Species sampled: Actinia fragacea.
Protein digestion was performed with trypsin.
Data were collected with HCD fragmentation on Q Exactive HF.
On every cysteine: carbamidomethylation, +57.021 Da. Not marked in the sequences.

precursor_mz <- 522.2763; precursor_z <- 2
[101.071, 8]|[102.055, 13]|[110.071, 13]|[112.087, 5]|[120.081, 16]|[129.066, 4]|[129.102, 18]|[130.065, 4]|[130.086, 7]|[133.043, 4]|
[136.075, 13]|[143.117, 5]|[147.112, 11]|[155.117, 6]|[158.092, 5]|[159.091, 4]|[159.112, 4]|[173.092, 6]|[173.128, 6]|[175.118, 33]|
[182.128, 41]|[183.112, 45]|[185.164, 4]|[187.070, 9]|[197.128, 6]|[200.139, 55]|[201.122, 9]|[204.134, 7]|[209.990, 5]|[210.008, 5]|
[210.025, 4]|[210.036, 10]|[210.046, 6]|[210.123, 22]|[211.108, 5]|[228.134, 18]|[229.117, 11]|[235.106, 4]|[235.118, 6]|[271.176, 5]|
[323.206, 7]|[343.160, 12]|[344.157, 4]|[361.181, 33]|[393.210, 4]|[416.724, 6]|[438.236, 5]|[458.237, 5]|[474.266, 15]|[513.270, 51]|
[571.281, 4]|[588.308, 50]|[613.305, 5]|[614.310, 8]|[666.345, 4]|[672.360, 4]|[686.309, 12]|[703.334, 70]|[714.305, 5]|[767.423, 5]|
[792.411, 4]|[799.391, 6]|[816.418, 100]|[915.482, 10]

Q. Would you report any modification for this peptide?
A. No, none.

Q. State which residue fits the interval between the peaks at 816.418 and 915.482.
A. The spacing comes out at 99.064. That corresponds to valine (V), residue mass 99.068.

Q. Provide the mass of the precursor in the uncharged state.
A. The m/z less the proton mass (1.00728), all multiplied by 2, is 1042.538 Da.

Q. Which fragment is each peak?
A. 175.118 = y1 +R, 361.181 = y3 +GE, 474.266 = y4 +L, 588.308 = y5 +N, 703.334 = y6 +D, 816.418 = y7 +L, 915.482 = y8 +V, 228.134 = b2 +QV, 158.092 = y1-NH3, 344.157 = y3-NH3, 571.281 = y5-NH3, 686.309 = y6-NH3, 799.391 = y7-NH3, 210.123 = b2-H2O, 211.108 = b2-NH3, 323.206 = b3-H2O, 438.236 = b4-H2O, 666.345 = b6-NH3, 101.071 = a1, 200.139 = a2, 513.270 = prec-H2O++, 187.070 = int(GE), 201.122 = int(LD-CO), 229.117 = int(LD), 343.160 = int(LDN), 102.055 = immonium E, 112.087 = immonium R-NH3

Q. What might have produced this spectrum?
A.
- QVLDNLGER | 0.99

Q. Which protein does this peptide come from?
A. Calmodulin-like (LOC116305663, A0A6P8IVY9, Actinia tenebrosa), residues 108 to 116.

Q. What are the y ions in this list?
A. y1, y3, y4, y5, y6, y7 and y8.

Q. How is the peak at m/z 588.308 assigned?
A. Assignment for m/z 588.308: y5, i.e. the last 5 residues (NLGER), charge 1+.

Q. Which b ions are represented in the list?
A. b2.